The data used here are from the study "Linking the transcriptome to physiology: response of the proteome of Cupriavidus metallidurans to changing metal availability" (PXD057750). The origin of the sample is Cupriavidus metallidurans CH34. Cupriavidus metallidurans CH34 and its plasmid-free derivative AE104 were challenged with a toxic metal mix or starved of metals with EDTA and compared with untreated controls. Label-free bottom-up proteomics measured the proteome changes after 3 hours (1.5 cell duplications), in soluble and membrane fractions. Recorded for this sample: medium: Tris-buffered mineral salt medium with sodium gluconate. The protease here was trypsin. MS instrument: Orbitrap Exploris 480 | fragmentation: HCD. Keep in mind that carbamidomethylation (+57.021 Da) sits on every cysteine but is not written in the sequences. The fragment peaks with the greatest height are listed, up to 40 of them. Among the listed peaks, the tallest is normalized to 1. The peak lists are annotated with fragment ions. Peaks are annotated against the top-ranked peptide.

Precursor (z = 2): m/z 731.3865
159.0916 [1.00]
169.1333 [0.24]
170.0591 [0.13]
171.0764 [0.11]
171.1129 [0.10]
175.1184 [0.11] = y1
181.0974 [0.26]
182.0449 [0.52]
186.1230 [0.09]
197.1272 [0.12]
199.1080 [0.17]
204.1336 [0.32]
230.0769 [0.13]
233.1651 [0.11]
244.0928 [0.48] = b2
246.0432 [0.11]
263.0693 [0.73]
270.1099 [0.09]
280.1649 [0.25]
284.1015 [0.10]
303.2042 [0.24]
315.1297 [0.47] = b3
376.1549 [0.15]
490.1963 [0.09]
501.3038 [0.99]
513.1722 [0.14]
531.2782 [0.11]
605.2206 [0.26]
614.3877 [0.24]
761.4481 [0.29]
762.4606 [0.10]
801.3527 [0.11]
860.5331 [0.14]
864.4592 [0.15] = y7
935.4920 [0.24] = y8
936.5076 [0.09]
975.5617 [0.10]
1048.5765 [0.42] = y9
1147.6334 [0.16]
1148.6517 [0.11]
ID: DQAVLAQLFTEAR
Certainty: 0.99
Not ruled out: none found
Monoisotopic mass: 1460.7623 Da | Explained intensity: 19% | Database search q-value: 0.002 | Measured neutral mass: 1460.758 Da | Termini: one end was not made by the enzyme | Residues the ladder does not order: D1-Q2, Q7-A12